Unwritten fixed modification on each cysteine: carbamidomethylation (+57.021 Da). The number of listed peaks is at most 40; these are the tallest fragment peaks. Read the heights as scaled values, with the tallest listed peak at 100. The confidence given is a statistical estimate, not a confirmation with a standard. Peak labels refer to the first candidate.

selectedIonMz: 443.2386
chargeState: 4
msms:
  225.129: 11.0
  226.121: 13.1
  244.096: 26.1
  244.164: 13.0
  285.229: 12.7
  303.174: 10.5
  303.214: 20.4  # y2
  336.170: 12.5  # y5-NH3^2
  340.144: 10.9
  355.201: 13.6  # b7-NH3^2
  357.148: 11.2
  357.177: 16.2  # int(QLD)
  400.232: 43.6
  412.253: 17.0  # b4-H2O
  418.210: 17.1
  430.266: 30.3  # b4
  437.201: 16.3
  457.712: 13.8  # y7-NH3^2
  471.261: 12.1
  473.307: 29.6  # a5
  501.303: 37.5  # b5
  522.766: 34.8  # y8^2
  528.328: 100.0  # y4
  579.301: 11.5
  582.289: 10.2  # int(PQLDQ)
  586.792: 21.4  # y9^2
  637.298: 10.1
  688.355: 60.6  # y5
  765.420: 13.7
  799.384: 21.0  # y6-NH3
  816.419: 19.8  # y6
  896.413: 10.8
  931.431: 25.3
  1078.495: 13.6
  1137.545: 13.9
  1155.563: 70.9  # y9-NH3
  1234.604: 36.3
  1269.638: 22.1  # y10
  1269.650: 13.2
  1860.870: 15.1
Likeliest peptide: KISTAPQLDQCPQRK, very high
Molecular formula: C74H128N24O24S; Calculated mass: 1768.9254 Da; Explained intensity: 60%; Bond coverage: 8 of 14; Taxon: Saccharomyces cerevisiae; Neutral mass: 1768.925 Da

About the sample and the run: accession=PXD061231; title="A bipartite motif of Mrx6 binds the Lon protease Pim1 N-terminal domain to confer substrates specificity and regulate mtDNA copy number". The analysed material came from Saccharomyces cerevisiae. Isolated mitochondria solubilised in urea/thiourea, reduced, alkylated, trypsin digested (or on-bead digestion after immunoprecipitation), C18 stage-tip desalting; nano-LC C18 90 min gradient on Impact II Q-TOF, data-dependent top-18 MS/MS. Sample details: material: mitochondria. Digestion: trypsin. The instrument used was impact II. Note that fragments of known charge are reported as if singly charged.